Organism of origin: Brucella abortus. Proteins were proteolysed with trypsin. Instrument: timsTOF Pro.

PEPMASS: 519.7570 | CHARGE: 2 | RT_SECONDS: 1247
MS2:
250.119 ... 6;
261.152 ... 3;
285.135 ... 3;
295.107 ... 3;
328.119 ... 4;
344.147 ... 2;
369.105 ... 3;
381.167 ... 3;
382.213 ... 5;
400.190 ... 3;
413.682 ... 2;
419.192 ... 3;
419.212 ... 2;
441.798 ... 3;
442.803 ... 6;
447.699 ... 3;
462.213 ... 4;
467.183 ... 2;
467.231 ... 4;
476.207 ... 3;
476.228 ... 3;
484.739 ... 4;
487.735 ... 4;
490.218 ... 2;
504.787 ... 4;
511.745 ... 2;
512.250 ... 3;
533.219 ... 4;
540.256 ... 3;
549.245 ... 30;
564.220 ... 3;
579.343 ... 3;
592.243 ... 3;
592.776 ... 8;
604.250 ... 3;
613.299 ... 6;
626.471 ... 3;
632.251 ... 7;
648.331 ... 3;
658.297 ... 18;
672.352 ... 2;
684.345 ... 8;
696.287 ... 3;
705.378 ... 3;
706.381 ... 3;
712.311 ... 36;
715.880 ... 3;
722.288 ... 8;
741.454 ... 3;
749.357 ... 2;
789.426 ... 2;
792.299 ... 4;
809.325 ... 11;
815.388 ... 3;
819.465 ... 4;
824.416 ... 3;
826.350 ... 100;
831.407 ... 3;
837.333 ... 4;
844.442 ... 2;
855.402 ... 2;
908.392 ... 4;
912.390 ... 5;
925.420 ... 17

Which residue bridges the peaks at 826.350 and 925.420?
The spacing of 99.070 matches valine (V), whose residue mass is 99.068.

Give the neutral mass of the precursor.
1037.499 Da = 2 × (m/z − 1.00728).

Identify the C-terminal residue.
Arginine, written R.

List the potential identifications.
LVNYMQDR (confident)

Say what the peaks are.
y6 = 826.350, y5 = 712.311, y4 = 549.245, y7 = 925.420, y6-NH3 = 809.325, y7-NH3 = 908.392, y3-H2O = 400.190, b6 = 749.357, y6++ = 413.682

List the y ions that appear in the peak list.
y4, y5, y6 and y7.